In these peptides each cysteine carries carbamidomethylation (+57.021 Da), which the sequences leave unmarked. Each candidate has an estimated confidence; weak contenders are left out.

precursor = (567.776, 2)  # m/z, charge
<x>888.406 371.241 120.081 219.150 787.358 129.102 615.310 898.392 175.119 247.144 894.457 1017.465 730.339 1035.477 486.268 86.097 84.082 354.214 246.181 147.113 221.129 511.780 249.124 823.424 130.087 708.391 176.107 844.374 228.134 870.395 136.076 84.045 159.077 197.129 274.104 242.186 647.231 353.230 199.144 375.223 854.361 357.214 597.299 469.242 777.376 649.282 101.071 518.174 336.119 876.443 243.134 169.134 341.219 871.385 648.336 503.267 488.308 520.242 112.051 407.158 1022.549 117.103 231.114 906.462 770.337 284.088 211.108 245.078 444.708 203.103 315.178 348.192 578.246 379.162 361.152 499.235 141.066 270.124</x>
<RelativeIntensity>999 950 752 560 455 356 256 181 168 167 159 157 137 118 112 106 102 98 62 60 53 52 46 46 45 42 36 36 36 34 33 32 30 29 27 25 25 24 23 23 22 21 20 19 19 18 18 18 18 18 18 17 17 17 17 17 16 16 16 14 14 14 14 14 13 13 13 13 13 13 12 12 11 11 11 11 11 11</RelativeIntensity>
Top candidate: VFTGDEDPVR, probability 99%
PTMs: none
Formula: C49H75N13O18
Monoisotopic mass: 1133.5353 Da
Intensity explained: 74%
Bonds covered: 8 of 9
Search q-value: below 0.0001
Precursor neutral mass: 1133.537 Da
Order not shown by the fragments: P8-V9
Annotation: 84.05 is imm(E-H2O), 120.08 is imm(F), 141.07 is int. TG-H2O, 159.08 is int. TG, 169.13 is int. PV-CO, 175.12 is y1, 197.13 is int. PV, 219.15 is a2, 221.13 is int. FT-CO, 231.11 is int. FT-H2O, 245.08 is int. DE, 247.14 is b2, 249.12 is int. FT, 274.10 is int. TGD, 348.19 is b3, 353.23 is y3-H2O, 354.21 is y3-NH3, 371.24 is y3, 444.71 is y8++, 469.24 is y4-NH3, 486.27 is y4, 520.24 is b5, 597.30 is y5-H2O, 615.31 is y5, 649.28 is b6, 730.34 is y6, 770.34 is y7-NH3, 787.36 is y7, 870.40 is y8-H2O, 871.39 is y8-NH3, 888.41 is y8, 1017.47 is y9-H2O, 1035.48 is y9
Another precursor seems to contribute: IKADGYLEVK (2+), giving 147.11 is y1, 242.19 is b2, 246.18 is y2, 375.22 is y3, 488.31 is y4, 648.34 is b6, 708.39 is y6, 823.42 is y7, 894.46 is y8, 1022.55 is y9

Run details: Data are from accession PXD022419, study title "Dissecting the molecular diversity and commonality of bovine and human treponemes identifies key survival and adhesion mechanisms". The sample: organism: Treponema phagedenis; material: cell pellet. Digestion enzyme: trypsin. For these measurements the instrument was Q Exactive.